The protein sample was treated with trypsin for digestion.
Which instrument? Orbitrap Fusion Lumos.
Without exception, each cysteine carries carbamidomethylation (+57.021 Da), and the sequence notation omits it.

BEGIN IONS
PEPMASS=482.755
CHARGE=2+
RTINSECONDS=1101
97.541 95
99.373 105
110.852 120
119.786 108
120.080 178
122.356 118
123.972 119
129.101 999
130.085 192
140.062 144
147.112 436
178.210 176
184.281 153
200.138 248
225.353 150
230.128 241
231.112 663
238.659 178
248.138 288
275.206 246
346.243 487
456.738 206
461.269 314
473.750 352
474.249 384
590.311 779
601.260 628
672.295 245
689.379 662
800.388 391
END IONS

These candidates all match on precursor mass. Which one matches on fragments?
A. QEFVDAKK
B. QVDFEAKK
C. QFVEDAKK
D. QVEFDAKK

QFVEDAKK, option C. The matched b and y ions number 4 for A, 3 for B, 6 for C and 4 for D.

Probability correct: 99%
Fragment annotation: y1 147.112, y2 275.206, y3 346.243, y4 461.269, y5 590.311, y6 689.379, y1-H2O 129.101, y1-NH3 130.085, b5-H2O 601.260, b6-H2O 672.295, b7-H2O 800.388, a2 248.138, prec-H2O++ 473.750, internal-AK 200.138, immonium F 120.080, prec-H2O++ 13C 474.249